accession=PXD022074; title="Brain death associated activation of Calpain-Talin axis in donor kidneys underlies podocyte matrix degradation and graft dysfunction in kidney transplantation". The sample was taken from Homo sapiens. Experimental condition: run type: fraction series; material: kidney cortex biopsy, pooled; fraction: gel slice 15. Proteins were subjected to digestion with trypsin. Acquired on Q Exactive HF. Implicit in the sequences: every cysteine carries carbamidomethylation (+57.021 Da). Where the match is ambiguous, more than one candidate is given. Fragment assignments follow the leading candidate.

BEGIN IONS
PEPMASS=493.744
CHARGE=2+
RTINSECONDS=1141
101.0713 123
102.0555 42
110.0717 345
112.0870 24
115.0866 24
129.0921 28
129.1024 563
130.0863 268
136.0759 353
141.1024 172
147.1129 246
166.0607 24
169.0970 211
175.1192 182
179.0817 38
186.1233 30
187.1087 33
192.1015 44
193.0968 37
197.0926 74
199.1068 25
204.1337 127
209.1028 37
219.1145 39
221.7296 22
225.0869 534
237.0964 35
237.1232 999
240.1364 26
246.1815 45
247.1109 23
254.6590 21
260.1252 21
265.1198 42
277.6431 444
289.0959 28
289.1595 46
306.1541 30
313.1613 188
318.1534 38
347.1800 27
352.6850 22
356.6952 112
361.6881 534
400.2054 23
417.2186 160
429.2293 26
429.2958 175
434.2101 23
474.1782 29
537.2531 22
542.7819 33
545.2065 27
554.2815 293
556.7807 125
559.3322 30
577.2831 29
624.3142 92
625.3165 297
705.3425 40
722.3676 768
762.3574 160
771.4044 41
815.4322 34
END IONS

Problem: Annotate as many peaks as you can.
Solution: y1+ +R = 175.12 | y2+ +N = 289.16 | y3+ +Q = 417.22 | y4+ +H = 554.28 | y4++ = 277.64 | y5+ +A = 625.32 | y5++ = 313.16 | y6+ +P = 722.37 | y6++ = 361.69 | b2+ +TY = 265.12 | y4-NH3+ = 537.25 | y6-NH3+ = 705.34 | b2-H2O+ = 247.11 | a2+ = 237.12 | internal-PA-CO = 141.10 | internal-PA = 169.10 | internal-AH = 209.10 | internal-PAH = 306.15 | imm. Q = 101.07 | imm. H = 110.07 | imm. R-NH3 = 112.09 | imm. Y = 136.08

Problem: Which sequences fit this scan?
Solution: TYPAHQNR
Match confidence: 99%

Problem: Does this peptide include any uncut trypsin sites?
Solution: The peptide contains none.